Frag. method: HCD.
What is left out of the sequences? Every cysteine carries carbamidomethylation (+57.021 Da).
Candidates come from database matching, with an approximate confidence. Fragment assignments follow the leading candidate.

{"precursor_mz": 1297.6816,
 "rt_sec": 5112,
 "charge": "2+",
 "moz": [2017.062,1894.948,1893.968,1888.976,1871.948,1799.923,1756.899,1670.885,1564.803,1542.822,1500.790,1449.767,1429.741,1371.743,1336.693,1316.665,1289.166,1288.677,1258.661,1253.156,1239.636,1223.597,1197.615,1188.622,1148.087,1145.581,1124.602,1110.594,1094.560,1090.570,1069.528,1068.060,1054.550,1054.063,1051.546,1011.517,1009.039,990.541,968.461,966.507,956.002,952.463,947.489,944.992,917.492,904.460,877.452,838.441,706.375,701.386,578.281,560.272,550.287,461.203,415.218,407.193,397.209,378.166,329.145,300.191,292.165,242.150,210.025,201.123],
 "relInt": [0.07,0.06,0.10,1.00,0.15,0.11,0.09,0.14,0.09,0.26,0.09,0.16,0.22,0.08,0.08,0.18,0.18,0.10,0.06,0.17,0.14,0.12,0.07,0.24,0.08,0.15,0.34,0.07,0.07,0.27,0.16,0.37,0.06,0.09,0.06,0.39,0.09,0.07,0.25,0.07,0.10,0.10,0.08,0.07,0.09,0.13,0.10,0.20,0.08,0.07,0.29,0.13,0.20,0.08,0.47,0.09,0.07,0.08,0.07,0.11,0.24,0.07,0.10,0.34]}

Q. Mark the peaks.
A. 701.39 (y6) | 838.44 (y7 +H) | 966.51 (y8 +Q) | 1094.56 (y9 +Q) | 1223.60 (y10 +E) | 1336.69 (y11 +L) | 1449.77 (y12 +L) | 1564.80 (y13 +D) | 1888.98 (y16 +PNL) | 944.99 (y16++) | 2017.06 (y17 +K) | 1009.04 (y17++) | 1090.57 (y18++ +Y) | 1148.09 (y19++ +D) | 1197.62 (y20++ +V) | 201.12 (b2 +SI) | 300.19 (b3 +V) | 415.22 (b4 +D) | 578.28 (b5 +Y) | 706.38 (b6 +K) | 1145.58 (b10) | 1258.66 (b11 +L) | 1371.74 (b12 +L) | 1500.79 (b13 +E) | 1756.90 (b15 +QQ) | 1893.97 (b16 +H) | 947.49 (b16++) | 1011.52 (b17++ +Q) | 1068.06 (b18++ +L) | 1124.60 (b19++ +I) | 1188.62 (b20++ +Q) | 1253.16 (b21++ +E) | 329.15 (y3-H2O) | 1871.95 (y16-NH3) | 397.21 (b4-H2O) | 560.27 (b5-H2O) | 550.29 (a5) | 1288.68 (p-H2O++) | 1289.17 (p-NH3++) | 242.15 (internal QL) | 292.17 (internal YK) | 378.17 (internal VDY) | 407.19 (internal DYK)

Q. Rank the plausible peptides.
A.
1. SIVDYKPNLDLLEQQHQLIQEA 99%